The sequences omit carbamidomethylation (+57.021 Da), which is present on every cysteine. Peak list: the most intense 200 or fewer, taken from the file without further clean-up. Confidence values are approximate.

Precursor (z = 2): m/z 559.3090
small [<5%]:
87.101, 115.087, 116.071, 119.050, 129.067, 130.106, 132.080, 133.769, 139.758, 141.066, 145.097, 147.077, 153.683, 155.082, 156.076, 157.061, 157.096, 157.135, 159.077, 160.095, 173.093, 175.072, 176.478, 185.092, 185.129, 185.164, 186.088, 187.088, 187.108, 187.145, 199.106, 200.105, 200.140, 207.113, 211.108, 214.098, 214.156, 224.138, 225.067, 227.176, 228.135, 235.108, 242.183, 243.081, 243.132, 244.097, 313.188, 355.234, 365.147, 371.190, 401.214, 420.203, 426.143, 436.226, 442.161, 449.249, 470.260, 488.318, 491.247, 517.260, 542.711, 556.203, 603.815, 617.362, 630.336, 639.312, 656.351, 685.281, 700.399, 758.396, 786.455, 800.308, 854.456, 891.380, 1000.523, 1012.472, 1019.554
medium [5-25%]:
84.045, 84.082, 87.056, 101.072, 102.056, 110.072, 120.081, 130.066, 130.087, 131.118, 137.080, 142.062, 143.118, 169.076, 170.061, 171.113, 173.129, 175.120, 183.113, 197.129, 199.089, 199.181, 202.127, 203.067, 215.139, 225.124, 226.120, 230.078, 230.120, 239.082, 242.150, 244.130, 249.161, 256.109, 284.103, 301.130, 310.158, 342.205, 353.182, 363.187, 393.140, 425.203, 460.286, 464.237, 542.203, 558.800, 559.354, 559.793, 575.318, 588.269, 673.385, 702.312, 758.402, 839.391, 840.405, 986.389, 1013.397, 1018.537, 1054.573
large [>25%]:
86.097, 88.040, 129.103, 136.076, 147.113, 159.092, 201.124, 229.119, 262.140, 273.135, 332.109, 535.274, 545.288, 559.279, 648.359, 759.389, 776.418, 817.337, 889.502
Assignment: VEIQLATTDK (very strong)
Modifications: none
Chemical formula: C48H84N12O18
Calculated mass: 1116.6027 Da
Precursor error: +0.7 ppm
Bond coverage: 9 of 9
Peak annotations: 229.119 (b2), 201.124 (a2), 86.097 (imm L/I), 648.359 (y6), 889.502 (y8), 129.103 (y1-H2O), 535.274 (y5), 262.140 (y2), 147.113 (y1), 88.040 (imm D), 776.418 (y7), 759.389 (y7-NH3), 464.237 (y4), 242.150 (internal IQ), 84.082 (imm K-NH3), 363.187 (y3), 130.087 (y1-NH3), 101.072 (imm Q), 102.056 (imm E), 84.045 (imm E-H2O), 1018.537 (y9), 342.205 (b3), 230.120 (b2 isotope), 202.127 (a2 isotope), 758.402 (y7-H2O), 244.130 (y2-H2O), 355.234 (internal IQL), 173.093 (internal AT), 185.129 (internal LA), 517.260 (y5-H2O), 313.188 (internal QLA), 470.260 (b4), 87.101 (imm L/I isotope), 155.082 (internal AT-H2O), 211.108 (b2-H2O), 214.156 (internal IQ-CO), 145.097 (internal AT-CO), 157.135 (internal LA-CO), 130.106 (y1-H2O isotope)

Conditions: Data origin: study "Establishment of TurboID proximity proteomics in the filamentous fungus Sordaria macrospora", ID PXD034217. The sample is from Sordaria macrospora. The sample: material: mycelium; medium: Sordaria Westergaard's medium with 50 nM biotin and 40 mg/L arginine; time: 4 days growth; treatment: biotin boost 10 µM, 30 min; extract: biotin affinity purification (Strep-Tactin). Peptides were produced with trypsin as the protease. What were the spectra measured on? Q Exactive HF. Charge deconvolution was applied to those fragments whose charge was readable.